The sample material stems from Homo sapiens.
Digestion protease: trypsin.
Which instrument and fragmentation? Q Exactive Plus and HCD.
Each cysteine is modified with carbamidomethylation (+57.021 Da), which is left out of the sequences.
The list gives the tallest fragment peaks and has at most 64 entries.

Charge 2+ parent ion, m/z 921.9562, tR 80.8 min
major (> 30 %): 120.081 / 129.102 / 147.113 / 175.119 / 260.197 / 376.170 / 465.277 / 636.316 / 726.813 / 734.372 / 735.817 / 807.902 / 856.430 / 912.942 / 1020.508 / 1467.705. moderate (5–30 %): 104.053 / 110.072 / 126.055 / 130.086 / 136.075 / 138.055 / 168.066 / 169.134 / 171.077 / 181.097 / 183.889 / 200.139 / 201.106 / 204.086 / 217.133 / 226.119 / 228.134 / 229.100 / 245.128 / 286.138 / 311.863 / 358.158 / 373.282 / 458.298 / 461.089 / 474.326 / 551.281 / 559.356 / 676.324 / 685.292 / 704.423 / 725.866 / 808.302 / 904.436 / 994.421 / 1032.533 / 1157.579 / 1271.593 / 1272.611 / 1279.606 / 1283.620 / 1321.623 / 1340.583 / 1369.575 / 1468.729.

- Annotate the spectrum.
  * 104.053 = immonium M
* 110.072 = immonium H
* 120.081 = immonium F
* 129.102 = y_1-H2O
* 130.086 = y_1-NH3
* 147.113 = y_1
* 201.106 = a_2
* 217.133 = int. PF-CO
* 229.100 = b_2
* 245.128 = int. PF
* 260.197 = y_2
* 358.158 = b_3-H2O
* 373.282 = y_3
* 376.170 = b_3
* 474.326 = y_4
* 636.316 = y_12++
* 685.292 = b_13++
* 725.866 = y_14-NH3++
* 726.813 = b_14-H2O++
* 734.372 = y_14++
* 735.817 = b_14++
* 807.902 = y_15++
* 856.430 = y_16++
* 912.942 = parent-H2O++
* 1020.508 = y_10
* 1157.579 = y_11
* 1369.575 = b_13

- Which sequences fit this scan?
  MPFPVNHGASSEDTLLK
Confidence in the match: 99%
Alternatives: none in contention

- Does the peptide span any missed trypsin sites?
  The peptide contains none.

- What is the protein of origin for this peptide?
  Ubiquitin carboxyl-terminal hydrolase isozyme L1 (UCHL1, P09936), residues 179 to 195.

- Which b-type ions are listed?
  b2, b3, b13 and b14.

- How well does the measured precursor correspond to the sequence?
  We calculate m/z 921.9564, so the error is -0.2 ppm.